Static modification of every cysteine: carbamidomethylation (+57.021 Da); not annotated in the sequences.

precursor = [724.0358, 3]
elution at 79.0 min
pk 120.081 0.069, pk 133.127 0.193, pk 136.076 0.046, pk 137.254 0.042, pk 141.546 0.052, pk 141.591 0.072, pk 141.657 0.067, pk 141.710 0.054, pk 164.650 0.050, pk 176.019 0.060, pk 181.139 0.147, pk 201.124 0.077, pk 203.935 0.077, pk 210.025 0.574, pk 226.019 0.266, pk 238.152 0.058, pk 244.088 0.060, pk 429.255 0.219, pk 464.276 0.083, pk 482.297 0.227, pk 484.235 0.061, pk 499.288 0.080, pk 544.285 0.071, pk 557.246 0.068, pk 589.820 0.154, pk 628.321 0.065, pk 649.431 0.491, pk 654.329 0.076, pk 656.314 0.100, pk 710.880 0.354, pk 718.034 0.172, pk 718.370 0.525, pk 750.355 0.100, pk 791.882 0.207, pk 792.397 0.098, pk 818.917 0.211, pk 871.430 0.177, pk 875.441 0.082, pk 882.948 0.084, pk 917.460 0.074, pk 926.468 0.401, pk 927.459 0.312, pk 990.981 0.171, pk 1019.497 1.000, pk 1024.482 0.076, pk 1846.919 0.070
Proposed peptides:
1. K(+4.03)GESQTDIEITR(+6.02)EEDFTR(+6.02) 0.99
Calculated monoisotopic mass: 2169.0890 Da; Precursor error: -1.6 ppm; Matched intensity: 52%; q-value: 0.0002; Protein: T-complex protein 1 subunit gamma (CCT3, P49368); Residues: 249-266; Protein's organism: Homo sapiens; Measured neutral mass: 2169.086 Da; Order not shown by the fragments: T6-D7, I10-E14, F16-T17
Ions assigned:
pk 120.081 0.069 "imm. F", pk 133.127 0.193 "unknown", pk 136.076 0.046 "unknown", pk 137.254 0.042 "unknown", pk 141.546 0.052 "unknown", pk 141.591 0.072 "unknown", pk 141.657 0.067 "unknown", pk 141.710 0.054 "unknown", pk 164.650 0.050 "unknown", pk 176.019 0.060 "unknown", pk 181.139 0.147 "y1", pk 201.124 0.077 "unknown", pk 203.935 0.077 "unknown", pk 210.025 0.574 "unknown", pk 226.019 0.266 "unknown", pk 238.152 0.058 "unknown", pk 244.088 0.060 "unknown", pk 429.255 0.219 "y3", pk 464.276 0.083 "unknown", pk 482.297 0.227 "unknown", pk 484.235 0.061 "unknown", pk 499.288 0.080 "unknown", pk 544.285 0.071 "y4", pk 557.246 0.068 "unknown", pk 589.820 0.154 "y9(2+)", pk 628.321 0.065 "unknown", pk 649.431 0.491 "unknown", pk 654.329 0.076 "y10(2+)", pk 656.314 0.100 "unknown", pk 710.880 0.354 "y11(2+)", pk 718.034 0.172 "p-18(3+)", pk 718.370 0.525 "p-17(3+)", pk 750.355 0.100 "b7", pk 791.882 0.207 "unknown", pk 792.397 0.098 "unknown", pk 818.917 0.211 "y13(2+)", pk 871.430 0.177 "b15(2+)", pk 875.441 0.082 "unknown", pk 882.948 0.084 "y14(2+)", pk 917.460 0.074 "y15-18(2+)", pk 926.468 0.401 "y15(2+)", pk 927.459 0.312 "unknown", pk 990.981 0.171 "y16(2+)", pk 1019.497 1.000 "y17(2+)", pk 1024.482 0.076 "unknown", pk 1846.919 0.070 "unknown"

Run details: The material is from Homo sapiens. Sample conditions: strain: HEK293T; material: cells; extract: FLAG pull-down of PP7-tagged RNA. Digest: trypsin. Spectra were recorded on Orbitrap Fusion using HCD fragmentation.